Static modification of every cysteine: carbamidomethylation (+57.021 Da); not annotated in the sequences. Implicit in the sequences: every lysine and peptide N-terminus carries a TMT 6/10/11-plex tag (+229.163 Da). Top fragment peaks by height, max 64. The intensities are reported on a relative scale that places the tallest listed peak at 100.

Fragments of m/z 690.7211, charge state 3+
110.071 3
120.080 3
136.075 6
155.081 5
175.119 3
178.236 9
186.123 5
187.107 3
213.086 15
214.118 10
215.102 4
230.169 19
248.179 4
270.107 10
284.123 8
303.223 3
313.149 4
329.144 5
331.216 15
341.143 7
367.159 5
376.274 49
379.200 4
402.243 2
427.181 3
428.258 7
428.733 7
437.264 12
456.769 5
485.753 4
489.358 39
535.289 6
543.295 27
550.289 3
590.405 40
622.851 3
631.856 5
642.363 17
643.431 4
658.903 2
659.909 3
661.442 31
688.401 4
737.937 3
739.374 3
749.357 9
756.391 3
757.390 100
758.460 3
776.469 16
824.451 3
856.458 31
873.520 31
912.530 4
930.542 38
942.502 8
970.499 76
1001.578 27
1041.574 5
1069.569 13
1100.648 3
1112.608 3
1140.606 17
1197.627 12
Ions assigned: 376.274 = y1; 489.358 = y2; 590.405 = y3; 661.442 = y4; 776.469 = y5; 873.520 = y6; 437.264 = y6^2; 930.542 = y7; 1001.578 = y8; 1100.648 = y9; 331.216 = b1; 543.295 = b3; 642.363 = b4; 757.390 = b5; 856.458 = b6; 970.499 = b7; 1069.569 = b8; 1140.606 = b9; 1197.627 = b10; 643.431 = y4-H2O; 758.460 = y5-H2O; 428.258 = y6-H2O^2; 912.530 = y7-H2O; 456.769 = y7-H2O^2; 739.374 = b5-H2O; 303.223 = a1; 942.502 = a7; 1041.574 = a8; 1112.608 = a9; 155.081 = internal GP; 186.123 = internal VN-CO; 187.107 = internal DV-CO; 213.086 = internal PD; 214.118 = internal VN; 215.102 = internal DV; 270.107 = internal GPD; 284.123 = internal PDA; 329.144 = internal DVN; 341.143 = internal AGPD; 427.181 = internal PDVD; 230.169 = whole tag
Interpretation: TPDVDVNVAGPDATLK (prob. 99%)
Mass error: +0.2 ppm | Matched intensity: 88% | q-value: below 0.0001 | Protein: AHNAK nucleoprotein (AHNAK, A0ABI8ARF9) | Position in protein: 4968-4983 | Neutral mass: 2069.141 Da | Residues whose order the peaks leave open: P2-D3

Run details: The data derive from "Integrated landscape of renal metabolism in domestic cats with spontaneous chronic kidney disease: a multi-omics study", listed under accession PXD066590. The sample material stems from Felis catus. Experimental condition: material: kidney cortex. Digestion enzyme: trypsin. The mass spectrometer was Orbitrap Fusion Lumos.